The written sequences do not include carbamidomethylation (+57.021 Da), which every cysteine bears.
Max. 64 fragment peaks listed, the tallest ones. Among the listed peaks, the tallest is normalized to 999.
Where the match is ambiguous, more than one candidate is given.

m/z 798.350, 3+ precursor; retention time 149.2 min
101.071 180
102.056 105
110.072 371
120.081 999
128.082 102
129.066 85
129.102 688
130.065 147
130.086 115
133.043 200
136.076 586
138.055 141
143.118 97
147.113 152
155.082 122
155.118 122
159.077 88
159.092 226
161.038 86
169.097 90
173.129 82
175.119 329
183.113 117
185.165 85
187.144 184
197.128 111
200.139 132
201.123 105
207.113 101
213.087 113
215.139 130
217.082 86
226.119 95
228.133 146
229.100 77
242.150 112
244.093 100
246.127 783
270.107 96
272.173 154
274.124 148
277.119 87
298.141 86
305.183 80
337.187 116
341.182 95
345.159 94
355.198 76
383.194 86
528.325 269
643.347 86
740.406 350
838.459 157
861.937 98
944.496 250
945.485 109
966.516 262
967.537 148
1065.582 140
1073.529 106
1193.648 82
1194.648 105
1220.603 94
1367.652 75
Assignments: 175.119 y1+ +R | 272.173 y2+ +P | 528.325 y4+ +KQ | 643.347 y5+ +D | 740.406 y6+ +P | 944.496 y8+ +GF | 1073.529 y9+ +E | 1220.603 y10+ +F | 274.124 b2+ +CI | 345.159 b3+ +A | 133.043 a1+ | 246.127 a2+ | 341.182 internal-PDK | 101.071 Q immonium | 102.056 E immonium | 120.081 F immonium
ID: CIAMM[+15.9949]CNEFFEGFPDKQPR [toss-up, 55%]; alternatively CIAM[+15.9949]MCNEFFEGFPDKQPR [long shot, 35%]
Too few site-determining ions to place the modification firmly.
From protein: Protein S100-A4 (S100A4, P26447)
Location: 81-99

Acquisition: The sample was prepared from Homo sapiens. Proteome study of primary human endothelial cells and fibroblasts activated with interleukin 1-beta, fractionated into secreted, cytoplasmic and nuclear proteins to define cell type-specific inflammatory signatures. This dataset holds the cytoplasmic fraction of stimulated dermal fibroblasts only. The sample: material: primary fibroblasts; treatment: interleukin 1-beta; extract: cytoplasmic fraction; method: Q Exactive, data-dependent, label-free. Fragmentation by HCD.